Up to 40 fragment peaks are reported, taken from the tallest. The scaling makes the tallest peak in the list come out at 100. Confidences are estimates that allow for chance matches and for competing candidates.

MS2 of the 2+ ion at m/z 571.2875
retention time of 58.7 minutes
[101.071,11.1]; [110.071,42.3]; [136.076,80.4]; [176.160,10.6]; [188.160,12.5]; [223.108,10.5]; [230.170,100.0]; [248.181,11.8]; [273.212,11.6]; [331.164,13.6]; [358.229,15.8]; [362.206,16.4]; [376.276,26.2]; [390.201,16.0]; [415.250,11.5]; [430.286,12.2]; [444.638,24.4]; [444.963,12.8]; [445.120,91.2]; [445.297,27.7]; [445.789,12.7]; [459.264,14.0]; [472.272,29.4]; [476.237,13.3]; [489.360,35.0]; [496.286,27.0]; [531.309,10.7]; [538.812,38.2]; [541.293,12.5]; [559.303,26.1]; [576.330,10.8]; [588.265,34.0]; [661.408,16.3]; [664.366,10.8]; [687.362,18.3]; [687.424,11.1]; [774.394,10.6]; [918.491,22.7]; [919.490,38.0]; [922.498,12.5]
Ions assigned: 358.229 is b1; 415.250 is b2; 472.272 is b3; 559.303 is b4; 687.362 is b5; 774.394 is b6; 541.293 is b4-H2O; 531.309 is a4; 101.071 is Q immonium; 136.076 is Y immonium; 230.170 is cleaved tag
Suggested sequence: [TMT6plex]-QGGSQSSYV, 99%
PTMs: a TMT 6/10/11-plex tag on the N-terminus; Formula: C45[13C]4H77N12[15N]O18; Monoisotopic mass: 1140.5614 Da; Error: -0.8 ppm; Backbone bonds with an ion: 6 of 8; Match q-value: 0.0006

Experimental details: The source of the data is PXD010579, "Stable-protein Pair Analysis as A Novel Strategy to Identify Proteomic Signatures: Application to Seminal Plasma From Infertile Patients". Sample species: Homo sapiens. The sample: material: seminal plasma. Digestion enzyme: trypsin. Mass spectrometer LTQ Orbitrap Velos, fragmentation HCD.